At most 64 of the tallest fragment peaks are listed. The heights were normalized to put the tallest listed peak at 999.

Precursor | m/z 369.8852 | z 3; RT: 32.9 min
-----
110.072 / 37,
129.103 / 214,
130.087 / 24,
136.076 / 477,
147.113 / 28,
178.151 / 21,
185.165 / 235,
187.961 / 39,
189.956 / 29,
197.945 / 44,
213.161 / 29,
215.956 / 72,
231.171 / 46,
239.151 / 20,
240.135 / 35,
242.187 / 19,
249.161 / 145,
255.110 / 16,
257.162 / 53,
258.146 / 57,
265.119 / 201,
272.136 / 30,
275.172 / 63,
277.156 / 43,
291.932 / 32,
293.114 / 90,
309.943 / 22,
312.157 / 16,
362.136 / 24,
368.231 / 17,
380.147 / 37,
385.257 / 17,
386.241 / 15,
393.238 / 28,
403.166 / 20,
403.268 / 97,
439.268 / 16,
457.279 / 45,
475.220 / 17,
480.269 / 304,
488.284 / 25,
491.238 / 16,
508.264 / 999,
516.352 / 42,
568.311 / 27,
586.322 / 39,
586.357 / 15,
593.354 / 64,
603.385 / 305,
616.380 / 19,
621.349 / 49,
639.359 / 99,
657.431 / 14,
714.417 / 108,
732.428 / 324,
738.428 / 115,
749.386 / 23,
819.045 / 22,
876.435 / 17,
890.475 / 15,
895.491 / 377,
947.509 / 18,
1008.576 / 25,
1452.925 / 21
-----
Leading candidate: VIYESIKQK (secure, 99%)
Molecular formula: C51H86N12O15
Calculated mass: 1106.6336 Da
Share of listed intensity explained: 47%
Cleavages seen: 8 of 8
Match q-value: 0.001
Source protein: Solute carrier family 25 member 36 (SLC25A36, Q96CQ1)
Observed mass: 1106.634 Da
Order not shown by the fragments: none
Marked peaks: 147.113 y1, 275.172 y2, 403.268 y3, 516.352 y4, 603.385 y5, 732.428 y6, 895.491 y7, 1008.576 y8, 213.161 b2, 129.103 y1-H2O, 130.087 y1-NH3, 257.162 y2-H2O, 258.146 y2-NH3, 385.257 y3-H2O, 386.241 y3-NH3, 586.357 y5-NH3, 714.417 y6-H2O, 185.165 a2, 362.136 internal YES-H2O, 380.147 internal YES, 457.279 internal SIKQ, 136.076 Y immonium

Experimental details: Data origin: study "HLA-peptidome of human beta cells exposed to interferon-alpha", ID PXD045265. The analysed material came from Homo sapiens. The sample: strain: ECN90 beta-cell line; material: pancreatic beta cells; treatment: interferon-alpha; fraction: even HPLC fractions pool. Enzyme field: none; sample not digested. Data were collected on Q Exactive HF.